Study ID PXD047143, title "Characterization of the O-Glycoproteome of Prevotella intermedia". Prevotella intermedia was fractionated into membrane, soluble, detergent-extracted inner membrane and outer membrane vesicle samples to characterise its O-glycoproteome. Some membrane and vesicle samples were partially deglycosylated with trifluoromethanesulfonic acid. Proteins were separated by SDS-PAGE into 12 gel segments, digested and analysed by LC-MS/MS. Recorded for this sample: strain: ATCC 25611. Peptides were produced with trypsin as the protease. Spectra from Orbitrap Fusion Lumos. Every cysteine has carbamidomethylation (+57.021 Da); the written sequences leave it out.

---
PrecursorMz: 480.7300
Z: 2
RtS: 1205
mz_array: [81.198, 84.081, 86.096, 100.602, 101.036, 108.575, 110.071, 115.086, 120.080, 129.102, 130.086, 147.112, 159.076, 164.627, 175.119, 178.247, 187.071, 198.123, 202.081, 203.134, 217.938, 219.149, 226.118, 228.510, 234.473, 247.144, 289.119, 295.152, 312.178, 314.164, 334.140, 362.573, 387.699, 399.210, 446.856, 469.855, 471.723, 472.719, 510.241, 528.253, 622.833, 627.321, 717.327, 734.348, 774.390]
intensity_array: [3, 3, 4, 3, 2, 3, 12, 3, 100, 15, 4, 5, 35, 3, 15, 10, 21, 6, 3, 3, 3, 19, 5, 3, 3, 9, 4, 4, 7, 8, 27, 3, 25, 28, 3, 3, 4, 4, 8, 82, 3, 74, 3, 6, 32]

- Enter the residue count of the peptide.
  8 amino acid residues.

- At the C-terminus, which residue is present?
  Arginine (R)

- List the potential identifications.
  DAFVESHR
Certainty: confident, 99%

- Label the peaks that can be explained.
  175.119: y1, 312.178: y2, 399.210: y3, 528.253: y4, 627.321: y5, 314.164: y5^2, 774.390: y6, 387.699: y6^2, 187.071: b2, 334.140: b3, 295.152: y2-NH3, 510.241: y4-H2O, 159.076: a2, 471.723: precursor-H2O^2, 219.149: internal FV-CO, 247.144: internal FV, 110.071: H immonium, 120.080: F immonium